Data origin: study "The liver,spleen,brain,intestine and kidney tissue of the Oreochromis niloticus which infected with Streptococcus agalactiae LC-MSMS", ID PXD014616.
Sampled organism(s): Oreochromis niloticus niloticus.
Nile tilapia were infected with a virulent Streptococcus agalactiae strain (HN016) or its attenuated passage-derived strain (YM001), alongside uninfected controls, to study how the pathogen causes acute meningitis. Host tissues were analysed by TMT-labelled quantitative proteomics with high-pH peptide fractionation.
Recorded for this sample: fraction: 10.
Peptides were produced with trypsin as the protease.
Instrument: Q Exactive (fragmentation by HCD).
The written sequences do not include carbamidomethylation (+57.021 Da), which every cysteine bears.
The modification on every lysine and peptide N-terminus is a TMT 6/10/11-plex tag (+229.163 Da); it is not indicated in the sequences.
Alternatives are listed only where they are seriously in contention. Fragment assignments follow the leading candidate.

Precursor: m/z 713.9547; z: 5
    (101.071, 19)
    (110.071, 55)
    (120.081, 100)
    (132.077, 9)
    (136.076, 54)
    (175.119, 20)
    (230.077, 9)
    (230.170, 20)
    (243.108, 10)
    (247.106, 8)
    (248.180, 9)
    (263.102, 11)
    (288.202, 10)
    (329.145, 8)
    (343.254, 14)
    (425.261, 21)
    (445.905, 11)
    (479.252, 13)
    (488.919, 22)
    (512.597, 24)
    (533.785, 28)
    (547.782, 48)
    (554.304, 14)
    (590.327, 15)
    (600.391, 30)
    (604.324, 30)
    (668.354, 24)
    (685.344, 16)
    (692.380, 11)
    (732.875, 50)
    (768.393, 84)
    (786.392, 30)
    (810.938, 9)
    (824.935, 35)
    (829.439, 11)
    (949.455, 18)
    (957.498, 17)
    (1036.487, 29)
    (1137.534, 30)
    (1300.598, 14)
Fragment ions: 175.119 [y1 +R] | 288.202 [y2 +L] | 425.261 [y3 +H] | 554.304 [y4 +E] | 685.344 [y5 +M] | 786.392 [y6 +T] | 949.455 [y7 +Y] | 1036.487 [y8 +S] | 1137.534 [y9 +T] | 1300.598 [y10 +Y] | 343.254 [b1 +L] | 692.380 [b4 +EGY] | 829.439 [b5 +H] | 957.498 [b6 +Q] | 479.252 [b6^2] | 547.782 [b7^2 +H] | 604.324 [b8^2 +I] | 668.354 [b9^2 +Q] | 445.905 [b9^3] | 732.875 [b10^2 +E] | 488.919 [b10^3] | 768.393 [b11^2 +A] | 512.597 [b11^3] | 824.935 [b12^2 +L] | 230.077 [int DN] | 243.108 [int NQ] | 263.102 [int FD] | 329.145 [int QEA] | 101.071 [imm(Q)] | 110.071 [imm(H)] | 120.081 [imm(F)] | 136.076 [imm(Y)] | 230.170 [cleaved tag]
ID: LEGYHQHIQEALIFDNQYTSYTMEHLR
Certainty: very high, 99%
Modifications: only the fixed ones; Precursor error: +2.0 ppm; Matched intensity: 89%; Cleavages seen: 20 of 26; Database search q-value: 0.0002; Organism: Oreochromis niloticus; Observed mass: 3564.737 Da